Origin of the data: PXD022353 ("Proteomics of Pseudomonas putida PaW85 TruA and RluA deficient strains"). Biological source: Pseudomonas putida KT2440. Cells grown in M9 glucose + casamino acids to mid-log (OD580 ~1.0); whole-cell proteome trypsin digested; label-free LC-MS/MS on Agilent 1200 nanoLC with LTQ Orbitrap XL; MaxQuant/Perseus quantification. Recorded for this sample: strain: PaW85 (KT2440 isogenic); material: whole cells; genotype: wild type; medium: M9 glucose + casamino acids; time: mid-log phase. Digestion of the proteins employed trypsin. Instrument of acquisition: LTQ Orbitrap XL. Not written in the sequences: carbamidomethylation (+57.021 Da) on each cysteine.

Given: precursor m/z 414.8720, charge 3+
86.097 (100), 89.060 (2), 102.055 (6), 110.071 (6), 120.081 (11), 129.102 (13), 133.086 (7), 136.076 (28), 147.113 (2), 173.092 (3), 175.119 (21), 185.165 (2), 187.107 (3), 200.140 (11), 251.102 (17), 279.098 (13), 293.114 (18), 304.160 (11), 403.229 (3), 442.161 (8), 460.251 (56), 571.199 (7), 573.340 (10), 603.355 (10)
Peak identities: 86.097: imm L/I; 102.055: imm E; 136.076: imm Y; 175.119: y1; 251.102: a2; 279.098: b2; 293.114: int. YE; 304.160: y2; 403.229: y3; 442.161: b3; 460.251: y4; 571.199: b4; 573.340: y5
Leading candidate: DYYEVLGVER 99%
PTMs: none
Theoretical neutral mass: 1241.5928 Da
Intensity explained: 81%
Backbone bonds with an ion: 8 of 9
Source protein: Chaperone protein DnaJ (dnaJ, Q88DU3)
Protein's organism: Pseudomonas putida
Precursor neutral mass: 1241.594 Da
Order not shown by the fragments: D1-Y2